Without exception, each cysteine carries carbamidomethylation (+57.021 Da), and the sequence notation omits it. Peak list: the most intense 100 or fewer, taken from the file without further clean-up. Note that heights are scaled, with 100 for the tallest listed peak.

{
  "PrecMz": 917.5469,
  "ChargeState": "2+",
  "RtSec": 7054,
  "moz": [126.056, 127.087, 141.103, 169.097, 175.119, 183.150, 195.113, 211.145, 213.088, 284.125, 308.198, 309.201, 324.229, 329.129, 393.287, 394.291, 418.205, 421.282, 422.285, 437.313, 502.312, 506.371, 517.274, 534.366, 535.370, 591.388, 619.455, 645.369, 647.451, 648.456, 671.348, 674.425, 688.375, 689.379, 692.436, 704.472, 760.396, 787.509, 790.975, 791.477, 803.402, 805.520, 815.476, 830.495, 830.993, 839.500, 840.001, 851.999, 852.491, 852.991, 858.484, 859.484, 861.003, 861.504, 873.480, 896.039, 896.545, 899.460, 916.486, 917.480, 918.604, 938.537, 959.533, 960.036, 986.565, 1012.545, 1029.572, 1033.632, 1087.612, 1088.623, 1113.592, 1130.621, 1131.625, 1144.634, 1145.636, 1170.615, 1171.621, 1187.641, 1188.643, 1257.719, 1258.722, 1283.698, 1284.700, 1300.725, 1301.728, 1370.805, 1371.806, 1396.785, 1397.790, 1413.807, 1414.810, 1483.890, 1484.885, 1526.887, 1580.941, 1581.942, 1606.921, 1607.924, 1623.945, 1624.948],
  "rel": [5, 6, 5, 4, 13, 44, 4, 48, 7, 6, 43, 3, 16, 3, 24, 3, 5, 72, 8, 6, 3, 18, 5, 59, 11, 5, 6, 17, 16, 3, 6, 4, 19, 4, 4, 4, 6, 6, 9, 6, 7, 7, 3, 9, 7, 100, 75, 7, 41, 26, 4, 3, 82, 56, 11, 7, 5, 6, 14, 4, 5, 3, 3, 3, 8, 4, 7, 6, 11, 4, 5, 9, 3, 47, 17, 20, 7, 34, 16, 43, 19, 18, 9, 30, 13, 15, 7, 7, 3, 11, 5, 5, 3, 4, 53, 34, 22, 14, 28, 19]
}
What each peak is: 175.119 = y1 +R | 418.205 = y3 +NE | 517.274 = y4 +V | 688.375 = y5 +K[+43.0058] | 803.402 = y6 +D | 1029.572 = y8 +IL | 1130.621 = y9 +T | 1187.641 = y10 +G | 1300.725 = y11 +L | 1413.807 = y12 +I | 1526.887 = y13 +L | 1623.945 = y14 +P | 861.003 = y15++ +P | 211.145 = b2 +IP | 308.198 = b3 +P | 421.282 = b4 +L | 534.366 = b5 +I | 647.451 = b6 +L | 704.472 = b7 +G | 805.520 = b8 +T | 830.495 = b15++ | 671.348 = y5-NH3 | 899.460 = y7-NH3 | 1012.545 = y8-NH3 | 1113.592 = y9-NH3 | 1170.615 = y10-NH3 | 1283.698 = y11-NH3 | 1396.785 = y12-NH3 | 1606.921 = y14-NH3 | 851.999 = y15-H2O++ | 852.491 = y15-NH3++ | 787.509 = b8-H2O | 183.150 = a2 | 393.287 = a4 | 506.371 = a5 | 619.455 = a6 | 195.113 = internal PP | 324.229 = internal PLI | 437.313 = internal PLIL | 591.388 = internal PPLILG | 309.201 = b3 M+1 | 394.291 = a4 M+1 | 422.285 = b4 M+1 | 535.370 = b5 M+1 | 648.456 = b6 M+1 | 689.379 = y5 M+1 | 830.993 = b15++ M+1 | 852.991 = y15-NH3++ M+1 | 861.504 = y15++ M+1 | 1131.625 = y9 M+1 | 1171.621 = y10-NH3 M+1 | 1188.643 = y10 M+1 | 1284.700 = y11-NH3 M+1 | 1301.728 = y11 M+1 | 1397.790 = y12-NH3 M+1 | 1414.810 = y12 M+1 | 1607.924 = y14-NH3 M+1 | 1624.948 = y14 M+1
Best match: IPPLILGTILDK[+43.0058]VNER
Assignment confidence: good, 85%
PTMs: carbamylation on K12
Chemical formula: C83H144N22O24
Explained intensity: 62%
Cleavages seen: 13 of 15
Taxon: Methanococcus maripaludis
Measured neutral mass: 1833.079 Da
Order taken from the database: N14-E15

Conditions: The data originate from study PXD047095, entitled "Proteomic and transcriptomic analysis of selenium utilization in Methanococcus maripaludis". The sample material stems from Methanococcus maripaludis. Experimental condition: strain: JJ (DSM 2067); genome: CP026606; material: cells; medium: McSe medium. Protease: trypsin. The instrument was Q Exactive, and the fragmentation method was HCD.